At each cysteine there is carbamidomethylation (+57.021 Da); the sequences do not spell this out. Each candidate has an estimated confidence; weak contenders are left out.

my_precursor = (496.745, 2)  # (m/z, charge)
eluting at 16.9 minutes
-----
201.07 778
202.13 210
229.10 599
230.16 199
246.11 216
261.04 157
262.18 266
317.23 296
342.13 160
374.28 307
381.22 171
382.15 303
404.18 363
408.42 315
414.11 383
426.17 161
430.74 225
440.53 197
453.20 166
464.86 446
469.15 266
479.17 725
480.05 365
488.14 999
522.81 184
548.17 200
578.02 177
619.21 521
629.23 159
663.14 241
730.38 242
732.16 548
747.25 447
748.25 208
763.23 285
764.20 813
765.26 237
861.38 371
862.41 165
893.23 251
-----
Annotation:
229.10 b(2)-NH3
246.11 b(2)
317.23 y(3)
374.28 b(3) or y(7)++
404.18 y(4)
619.21 y(6)
730.38 y(7)-NH3
747.25 y(7)
748.25 y(7) isotope
861.38 y(8)
862.41 y(8) isotope
Best hit: MNQSQSGLK
Confidence in the match: almost certain
Chemical formula: C39H69N13O15S | Calculated mass: 991.4757 Da | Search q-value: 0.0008 | Taxon: Bacillus subtilis | Order taken from the database: S4-Q5, G7-K9

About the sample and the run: The specimen is from Bacillus subtilis subsp. subtilis NCIB 3610 = ATCC 6051 = DSM 10. Experimental condition: strain: NCIB 3610; material: pellicle biofilm cells; time: 28 h. Proteolysis: trypsin. Ion dissociation was performed by HCD. Fragments were measured at unit resolution, so match them within 0.5 m/z.